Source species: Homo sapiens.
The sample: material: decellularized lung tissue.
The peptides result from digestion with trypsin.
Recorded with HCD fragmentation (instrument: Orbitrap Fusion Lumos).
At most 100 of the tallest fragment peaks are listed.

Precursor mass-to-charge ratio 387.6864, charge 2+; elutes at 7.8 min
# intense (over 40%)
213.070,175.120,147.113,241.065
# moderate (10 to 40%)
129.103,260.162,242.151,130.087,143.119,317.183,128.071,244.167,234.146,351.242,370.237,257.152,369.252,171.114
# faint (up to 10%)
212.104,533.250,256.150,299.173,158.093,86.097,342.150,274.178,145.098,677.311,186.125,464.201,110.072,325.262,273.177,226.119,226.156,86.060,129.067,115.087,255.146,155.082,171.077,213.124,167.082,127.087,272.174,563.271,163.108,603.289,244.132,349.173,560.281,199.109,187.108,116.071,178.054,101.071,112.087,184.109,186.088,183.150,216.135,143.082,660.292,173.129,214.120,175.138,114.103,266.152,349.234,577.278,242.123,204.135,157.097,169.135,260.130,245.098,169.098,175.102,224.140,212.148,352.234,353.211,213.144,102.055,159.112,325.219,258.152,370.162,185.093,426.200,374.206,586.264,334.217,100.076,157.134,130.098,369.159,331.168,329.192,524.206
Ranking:
1. PNVDDSK - 0.99
PTMs: none
Calculated monoisotopic mass: 773.3555 Da
Precursor error: +3.5 ppm
Matched intensity: 21%
Bonds covered: 6 of 6
Species: Homo sapiens
Neutral mass: 773.358 Da
Stretches of unproven order: none
Peak labels:
147.113 → y1
129.103 → y1-H2O
130.087 → y1-NH3
234.146 → y2
212.104 → b2
677.311 → y6
464.201 → y4
563.271 → y5
349.173 → y3
184.109 → a2
216.135 → y2-H2O
660.292 → y6-NH3
426.200 → b4
524.206 → b5-NH3